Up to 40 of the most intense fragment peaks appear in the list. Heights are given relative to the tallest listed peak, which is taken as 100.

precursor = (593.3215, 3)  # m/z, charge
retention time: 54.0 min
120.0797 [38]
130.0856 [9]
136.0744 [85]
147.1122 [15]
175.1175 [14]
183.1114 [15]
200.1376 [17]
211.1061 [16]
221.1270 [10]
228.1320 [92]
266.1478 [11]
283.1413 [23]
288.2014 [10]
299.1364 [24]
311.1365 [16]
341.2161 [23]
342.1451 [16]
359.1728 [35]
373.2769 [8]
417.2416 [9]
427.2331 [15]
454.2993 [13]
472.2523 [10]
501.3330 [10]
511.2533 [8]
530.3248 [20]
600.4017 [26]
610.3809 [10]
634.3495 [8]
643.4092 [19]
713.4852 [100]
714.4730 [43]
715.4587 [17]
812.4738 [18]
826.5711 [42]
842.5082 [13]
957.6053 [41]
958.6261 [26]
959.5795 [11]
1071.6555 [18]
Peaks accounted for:
ion	m/z
y1 +R	175.1175
y2 +L	288.2014
y3 +E	417.2416
y4 +L	530.3248
y5 +I	643.4092
y7 +QA	842.5082
y11++	634.3495
b2 +YF	311.1365
b4 +LS	511.2533
a2	283.1413
immonium F	120.0797
immonium Y	136.0744
Putative peptide: YFLSPEQAQAILELR, probability 0.99
Mods: none
Chemical formula: C82H128N20O24
Calculated monoisotopic mass: 1776.9410 Da
Explained intensity: 28%
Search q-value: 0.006
Likely interfering peptide: LNMILVQILK (2+), giving y1 147.1122, b2 228.1320, b3 359.1728, y3 373.2769, b4 472.2523, y4 501.3330, y5 600.4017, y6 713.4852, y7 826.5711, y8 957.6053, y9 1071.6555

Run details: Digestion protease: trypsin. Fragmentation by HCD; spectra measured on Orbitrap Exploris 480.